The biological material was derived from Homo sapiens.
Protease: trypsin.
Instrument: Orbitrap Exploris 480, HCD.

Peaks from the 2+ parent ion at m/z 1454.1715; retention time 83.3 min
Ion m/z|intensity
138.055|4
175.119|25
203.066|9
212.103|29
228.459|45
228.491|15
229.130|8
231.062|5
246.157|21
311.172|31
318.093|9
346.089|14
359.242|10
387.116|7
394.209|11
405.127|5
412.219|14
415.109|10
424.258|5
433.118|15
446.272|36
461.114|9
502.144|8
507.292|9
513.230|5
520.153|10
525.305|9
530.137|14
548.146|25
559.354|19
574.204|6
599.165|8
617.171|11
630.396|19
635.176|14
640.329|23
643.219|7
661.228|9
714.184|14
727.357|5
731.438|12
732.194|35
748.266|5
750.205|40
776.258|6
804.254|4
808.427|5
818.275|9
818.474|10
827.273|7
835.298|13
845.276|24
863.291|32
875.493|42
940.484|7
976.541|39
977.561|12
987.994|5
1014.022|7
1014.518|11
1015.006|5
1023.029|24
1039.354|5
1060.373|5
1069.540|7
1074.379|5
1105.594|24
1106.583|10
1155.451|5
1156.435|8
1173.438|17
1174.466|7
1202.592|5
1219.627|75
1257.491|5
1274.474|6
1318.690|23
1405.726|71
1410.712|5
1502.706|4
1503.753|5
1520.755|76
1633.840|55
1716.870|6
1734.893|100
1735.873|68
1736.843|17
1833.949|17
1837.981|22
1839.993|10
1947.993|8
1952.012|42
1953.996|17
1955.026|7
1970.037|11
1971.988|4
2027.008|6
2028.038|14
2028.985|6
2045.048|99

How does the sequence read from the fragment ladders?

Precursor at m/z 1454.1715 and 2+, hence neutral mass 2906.328 Da.

Take water plus a proton (19.018) as the start and read the y series from the C-terminus:
y1 175.119: +156.101 = R
y2 246.157: +71.038 = A
y3 359.242: +113.085 = L/I
y4 446.272: +87.030 = S
y5 559.354: +113.082 = L/I
y6 630.396: +71.042 = A
y7 731.438: +101.042 = T
y8 818.474: +87.036 = S
y9 875.493: +57.019 = G
y10 976.541: +101.048 = T
y11 1105.594: +129.053 = E
y12 1219.627: +114.033 = N
y13 1318.690: +99.063 = V
y14 1405.726: +87.036 = S
y15 1520.755: +115.029 = D
y16 1633.840: +113.085 = L/I
y17 1734.893: +101.053 = T
y18 1833.949: +99.056 = V
y19 1947.993: +114.044 = N
y20 2045.048: +97.055 = P
From the end of the y ladder to the whole peptide (MH+): 862.29 = a gap, not read here

Stepping through the b ions from the N-terminus, beginning from a proton (1.007):
b2 203.066: +202.059 = a gap that may be A + M, or C + V, or D + S (this step gives no order)
b4 405.127: +202.061 = a gap that may be A + M, or C + V, or D + S (this step gives no order)
b5 520.153: +115.026 = D
b6 635.176: +115.023 = D
b7 750.205: +115.029 = D
b8 863.291: +113.086 = L/I
b10 1074.379: +211.088 = a gap that may be N + P (this step gives no order)
b11 1173.438: +99.059 = V

These singly charged ions give only part of the sequence: <gap 202.059><gap 202.061>DDDLPNVTLDSVNETGSTALSLAR. Read L as L or I.

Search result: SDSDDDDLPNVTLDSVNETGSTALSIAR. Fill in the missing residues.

- SD: calculated 202.059, observed 202.059
- SD: calculated 202.059, observed 202.061
Calculated mass 2906.326 Da; observed 2906.328 Da.

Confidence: confident
Assignments:
m/z 175.119: y1
m/z 203.066: b2
m/z 212.103: internal PN
m/z 229.130: y2-NH3
m/z 231.062: internal DD
m/z 246.157: y2
m/z 311.172: internal PNV
m/z 318.093: internal DSD
m/z 346.089: internal DDD
m/z 359.242: y3
m/z 387.116: b4-H2O
m/z 405.127: b4
m/z 412.219: internal PNVT
m/z 424.258: internal LPNV
m/z 433.118: internal DSDD
m/z 446.272: y4
m/z 461.114: internal DDDD
m/z 502.144: b5-H2O
m/z 520.153: b5
m/z 525.305: internal PNVTL
m/z 559.354: y5
m/z 617.171: b6-H2O
m/z 630.396: y6
m/z 635.176: b6
m/z 640.329: internal PNVTLD
m/z 731.438: y7
m/z 732.194: b7-H2O
m/z 750.205: b7
m/z 808.427: y16-H2O²⁺
m/z 818.474: y8
m/z 835.298: a8
m/z 845.276: b8-H2O
m/z 863.291: b8
m/z 875.493: y9
m/z 976.541: y10
m/z 1014.022: y20-H2O²⁺
m/z 1014.518: y20-NH3²⁺
m/z 1023.029: y20²⁺
m/z 1074.379: b10
m/z 1105.594: y11
m/z 1155.451: b11-H2O
m/z 1156.435: b11-NH3
m/z 1173.438: b11
m/z 1202.592: y12-NH3
m/z 1219.627: y12
m/z 1257.491: b12-NH3
m/z 1318.690: y13
m/z 1405.726: y14
m/z 1520.755: y15
m/z 1633.840: y16
m/z 1716.870: y17-H2O
m/z 1734.893: y17
m/z 1833.949: y18
m/z 1947.993: y19
m/z 2028.038: y20-NH3
m/z 2045.048: y20